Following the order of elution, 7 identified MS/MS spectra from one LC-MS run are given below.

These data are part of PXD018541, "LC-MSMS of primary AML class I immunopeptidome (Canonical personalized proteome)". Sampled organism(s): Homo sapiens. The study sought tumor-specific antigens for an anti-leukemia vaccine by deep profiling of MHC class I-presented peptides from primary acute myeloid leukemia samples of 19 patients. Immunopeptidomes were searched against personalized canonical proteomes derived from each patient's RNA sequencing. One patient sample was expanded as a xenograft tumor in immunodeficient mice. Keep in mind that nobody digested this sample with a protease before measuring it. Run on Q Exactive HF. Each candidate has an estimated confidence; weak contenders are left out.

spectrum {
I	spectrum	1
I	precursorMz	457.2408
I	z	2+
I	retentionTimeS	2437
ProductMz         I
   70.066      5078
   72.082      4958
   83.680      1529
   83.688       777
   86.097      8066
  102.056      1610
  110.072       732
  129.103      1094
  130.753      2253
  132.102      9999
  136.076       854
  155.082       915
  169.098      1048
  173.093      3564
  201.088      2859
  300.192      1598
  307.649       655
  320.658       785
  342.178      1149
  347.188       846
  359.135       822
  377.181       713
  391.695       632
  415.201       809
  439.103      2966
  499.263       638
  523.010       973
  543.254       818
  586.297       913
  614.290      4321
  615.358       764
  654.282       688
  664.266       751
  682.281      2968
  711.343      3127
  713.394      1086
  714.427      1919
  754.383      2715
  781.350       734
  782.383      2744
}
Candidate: AEGREAPAL
Estimated probability: 0.99
Modified residues: none
Formula: C38H64N12O14
Backbone bonds with an ion: 5 of 8
What each peak is: 70.066 [imm P] | 86.097 [imm L/I] | 102.056 [imm E] | 132.102 [y1] | 169.098 [int AP] | 173.093 [a2] | 201.088 [b2] | 300.192 [y3] | 307.649 [b6++] | 391.695 [b8++] | 543.254 [b5] | 586.297 [a6] | 614.290 [b6] | 711.343 [b7] | 713.394 [y7] | 754.383 [a8] | 782.383 [b8]

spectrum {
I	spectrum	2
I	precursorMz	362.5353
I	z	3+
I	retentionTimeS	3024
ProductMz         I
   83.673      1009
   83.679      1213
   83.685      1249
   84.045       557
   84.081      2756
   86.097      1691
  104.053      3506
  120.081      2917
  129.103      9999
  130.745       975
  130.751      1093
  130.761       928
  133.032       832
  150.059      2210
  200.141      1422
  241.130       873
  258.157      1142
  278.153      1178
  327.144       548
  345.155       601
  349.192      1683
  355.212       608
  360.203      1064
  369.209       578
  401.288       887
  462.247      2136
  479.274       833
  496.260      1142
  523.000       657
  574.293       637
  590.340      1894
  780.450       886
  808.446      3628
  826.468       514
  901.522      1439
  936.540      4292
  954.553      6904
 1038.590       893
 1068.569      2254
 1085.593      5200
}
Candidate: TRFGKFAKM
Estimated probability: 0.99
Modified residues: none
Formula: C50H80N14O11S
Backbone bonds with an ion: 6 of 8
What each peak is: 84.081 [imm K-NH3] | 104.053 [imm M] | 120.081 [imm F] | 150.059 [y1] | 241.130 [b2-NH3] | 258.157 [b2] | 278.153 [y2] | 349.192 [y3] | 360.203 [b6-H2O++] | 369.209 [b6++] | 462.247 [b4] | 496.260 [y4] | 590.340 [b5] | 780.450 [a7] | 808.446 [b7] | 936.540 [b8] | 1085.593 [p]

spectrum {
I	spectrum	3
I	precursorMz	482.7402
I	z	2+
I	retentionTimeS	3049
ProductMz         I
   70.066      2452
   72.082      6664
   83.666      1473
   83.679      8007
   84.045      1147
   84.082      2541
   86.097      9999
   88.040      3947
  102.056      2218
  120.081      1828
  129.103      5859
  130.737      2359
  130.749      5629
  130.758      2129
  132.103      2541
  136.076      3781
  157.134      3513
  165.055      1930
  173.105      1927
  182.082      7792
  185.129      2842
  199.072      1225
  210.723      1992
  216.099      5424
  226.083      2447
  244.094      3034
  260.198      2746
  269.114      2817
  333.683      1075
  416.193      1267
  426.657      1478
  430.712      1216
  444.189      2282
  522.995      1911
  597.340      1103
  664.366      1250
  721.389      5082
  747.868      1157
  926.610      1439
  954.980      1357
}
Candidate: NEGGPSYKL
Estimated probability: 0.98
Modified residues: none
Formula: C42H65N11O15
Backbone bonds with an ion: 4 of 8
What each peak is: 70.066 [imm P] | 84.045 [imm E-H2O] | 84.082 [imm K-NH3] | 86.097 [imm L/I] | 102.056 [imm E] | 132.103 [y1] | 136.076 [imm Y] | 216.099 [a2] | 226.083 [b2-H2O] | 244.094 [b2] | 260.198 [y2] | 664.366 [y6] | 721.389 [y7]

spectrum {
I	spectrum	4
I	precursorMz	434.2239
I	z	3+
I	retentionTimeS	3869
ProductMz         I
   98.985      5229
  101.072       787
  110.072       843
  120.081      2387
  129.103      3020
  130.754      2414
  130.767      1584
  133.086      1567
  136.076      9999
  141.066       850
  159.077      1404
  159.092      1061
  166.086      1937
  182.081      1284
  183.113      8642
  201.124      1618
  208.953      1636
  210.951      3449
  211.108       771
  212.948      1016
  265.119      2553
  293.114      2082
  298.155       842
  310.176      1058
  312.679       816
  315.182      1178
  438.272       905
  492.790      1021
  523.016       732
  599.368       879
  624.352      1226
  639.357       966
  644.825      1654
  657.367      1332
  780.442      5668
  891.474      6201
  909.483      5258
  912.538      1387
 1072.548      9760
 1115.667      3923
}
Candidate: EVYEGVWKKY
Estimated probability: 0.99
Modified residues: none
Formula: C63H89N13O17
Backbone bonds with an ion: 7 of 9
What each peak is: 136.076 [imm Y] | 159.092 [imm W] | 182.081 [y1] | 201.124 [a2] | 211.108 [b2-H2O] | 265.119 [int YE-CO] | 293.114 [int YE] | 310.176 [y2] | 312.679 [y4++] | 315.182 [int WK] | 438.272 [y3] | 624.352 [y4] | 780.442 [y6] | 891.474 [y7-H2O] | 909.483 [y7] | 1072.548 [y8]

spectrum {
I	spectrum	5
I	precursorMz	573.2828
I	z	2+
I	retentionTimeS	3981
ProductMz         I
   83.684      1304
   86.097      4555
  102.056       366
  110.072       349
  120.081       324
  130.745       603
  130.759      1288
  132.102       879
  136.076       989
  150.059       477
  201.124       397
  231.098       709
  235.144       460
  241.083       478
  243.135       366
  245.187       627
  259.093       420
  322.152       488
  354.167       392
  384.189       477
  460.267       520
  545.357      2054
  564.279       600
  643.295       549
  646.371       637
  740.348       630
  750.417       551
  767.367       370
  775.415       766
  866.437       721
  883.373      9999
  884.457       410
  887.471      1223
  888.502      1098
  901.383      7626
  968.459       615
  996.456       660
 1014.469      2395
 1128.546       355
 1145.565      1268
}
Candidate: EEHRAYDLL
Estimated probability: 0.99
Modified residues: none
Formula: C50H76N14O17
Backbone bonds with an ion: 4 of 8
What each peak is: 86.097 [imm L/I] | 102.056 [a1] | 110.072 [imm H] | 132.102 [y1] | 136.076 [imm Y] | 231.098 [a2] | 241.083 [b2-H2O] | 245.187 [y2] | 259.093 [b2] | 564.279 [p-H2O++] | 750.417 [y6] | 883.373 [b7-H2O] | 887.471 [y7] | 901.383 [b7] | 996.456 [b8-H2O] | 1014.469 [b8] | 1145.565 [p]

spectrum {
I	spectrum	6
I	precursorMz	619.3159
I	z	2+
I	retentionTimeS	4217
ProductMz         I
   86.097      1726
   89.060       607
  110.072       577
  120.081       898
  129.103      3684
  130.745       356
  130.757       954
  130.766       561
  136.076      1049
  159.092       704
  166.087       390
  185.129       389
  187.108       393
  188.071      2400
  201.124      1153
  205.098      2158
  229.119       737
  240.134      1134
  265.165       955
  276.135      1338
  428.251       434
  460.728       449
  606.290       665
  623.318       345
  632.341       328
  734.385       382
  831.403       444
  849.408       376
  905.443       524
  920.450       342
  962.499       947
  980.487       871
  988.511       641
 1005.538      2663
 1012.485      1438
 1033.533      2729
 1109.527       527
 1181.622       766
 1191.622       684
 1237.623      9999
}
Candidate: KENAYKDLAW
Estimated probability: 0.99
Modified residues: none
Formula: C57H84N14O17
Backbone bonds with an ion: 7 of 9
What each peak is: 86.097 [imm L/I] | 136.076 [imm Y] | 159.092 [imm W] | 205.098 [y1] | 240.134 [b2-H2O] | 276.135 [y2] | 428.251 [int KDLA] | 606.290 [b5] | 632.341 [y5] | 734.385 [b6] | 831.403 [b7-H2O] | 849.408 [b7] | 962.499 [b8] | 980.487 [y8] | 1005.538 [a9] | 1033.533 [b9] | 1109.527 [y9] | 1237.623 [p]

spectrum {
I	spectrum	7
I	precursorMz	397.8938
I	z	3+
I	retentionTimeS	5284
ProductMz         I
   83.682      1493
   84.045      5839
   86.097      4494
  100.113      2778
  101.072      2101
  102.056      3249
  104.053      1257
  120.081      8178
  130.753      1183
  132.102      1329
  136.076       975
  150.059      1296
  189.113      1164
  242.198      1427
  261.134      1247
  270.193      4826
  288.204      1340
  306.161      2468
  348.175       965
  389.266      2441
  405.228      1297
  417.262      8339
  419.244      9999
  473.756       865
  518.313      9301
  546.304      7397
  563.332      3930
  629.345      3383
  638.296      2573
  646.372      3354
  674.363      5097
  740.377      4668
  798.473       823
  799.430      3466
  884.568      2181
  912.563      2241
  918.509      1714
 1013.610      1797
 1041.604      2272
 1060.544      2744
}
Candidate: RLFEQVMRI
Estimated probability: 0.99
Modified residues: none
Formula: C53H90N16O13S
Backbone bonds with an ion: 7 of 8
What each peak is: 84.045 [imm E-H2O] | 86.097 [imm L/I] | 101.072 [imm Q] | 102.056 [imm E] | 104.053 [imm M] | 120.081 [imm F] | 132.102 [y1] | 242.198 [a2] | 270.193 [b2] | 288.204 [y2] | 389.266 [a3] | 417.262 [b3] | 419.244 [y3] | 518.313 [y4] | 546.304 [b4] | 629.345 [y5-NH3] | 646.372 [y5] | 674.363 [b5]